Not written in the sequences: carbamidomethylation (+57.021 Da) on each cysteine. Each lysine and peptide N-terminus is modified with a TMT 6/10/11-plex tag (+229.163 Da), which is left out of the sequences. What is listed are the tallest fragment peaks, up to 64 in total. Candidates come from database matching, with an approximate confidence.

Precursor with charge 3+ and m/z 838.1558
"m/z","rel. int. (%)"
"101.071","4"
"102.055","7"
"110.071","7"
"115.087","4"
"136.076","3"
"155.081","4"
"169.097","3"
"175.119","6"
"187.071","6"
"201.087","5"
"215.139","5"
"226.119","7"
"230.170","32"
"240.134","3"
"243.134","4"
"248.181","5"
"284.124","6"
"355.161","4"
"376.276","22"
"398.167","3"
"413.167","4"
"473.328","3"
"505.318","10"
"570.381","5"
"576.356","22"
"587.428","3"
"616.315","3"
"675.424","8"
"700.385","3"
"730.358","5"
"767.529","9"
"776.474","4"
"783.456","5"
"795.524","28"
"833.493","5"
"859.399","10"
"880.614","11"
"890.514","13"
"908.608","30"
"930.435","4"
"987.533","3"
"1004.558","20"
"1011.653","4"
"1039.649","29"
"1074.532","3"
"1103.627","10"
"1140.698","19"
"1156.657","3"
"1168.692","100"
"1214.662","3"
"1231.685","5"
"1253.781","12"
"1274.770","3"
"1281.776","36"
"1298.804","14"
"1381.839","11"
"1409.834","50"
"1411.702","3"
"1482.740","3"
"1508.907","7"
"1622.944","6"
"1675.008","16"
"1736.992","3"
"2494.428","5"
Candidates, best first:
1) KAHLMEIQVNGGTVAEK: 99%
Modifications: only the fixed ones | Chemical formula: C102[13C]12H193N26[15N]3O31S | Calculated monoisotopic mass: 2511.4452 Da | Explained intensity: 79% | Bond coverage: 15 of 16 | Observed mass: 2511.446 Da | Residues whose order the peaks leave open: A2-H3
Peak annotations: 376.28: y1, 505.32: y2, 576.36: y3, 675.42: y4, 776.47: y5, 833.49: y6, 890.51: y7, 1004.56: y8, 1103.63: y9, 1231.69: y10, 587.43: b1, 795.52: b3, 908.61: b4, 1039.65: b5, 1168.69: b6, 1281.78: b7, 1409.83: b8, 1508.91: b9, 1622.94: b10, 1736.99: b12, 987.53: y8-NH3, 1214.66: y10-NH3, 767.53: a3, 880.61: a4, 1011.65: a5, 1140.70: a6, 1253.78: a7, 1381.84: a8, 201.09: internal AE, 215.14: internal EI-CO, 243.13: internal EI, 101.07: imm. Q, 102.06: imm. E, 110.07: imm. H, 230.17: cleaved tag

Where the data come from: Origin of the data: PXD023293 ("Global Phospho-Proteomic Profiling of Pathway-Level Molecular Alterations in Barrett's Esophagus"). Sample species: Homo sapiens. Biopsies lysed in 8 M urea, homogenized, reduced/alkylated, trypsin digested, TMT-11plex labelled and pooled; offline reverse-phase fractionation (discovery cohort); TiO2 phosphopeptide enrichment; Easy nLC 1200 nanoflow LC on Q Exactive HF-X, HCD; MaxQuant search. The sample: material: esophageal biopsy; multiplexed: Barrett's esophagus, paired adjacent normal and non-Barrett's control biopsies. Peptides were generated by digestion with trypsin. Instrument used: Q Exactive HF-X. Peaks come from MaxQuant's processed lists, in which most multiply charged fragments are given as 1+.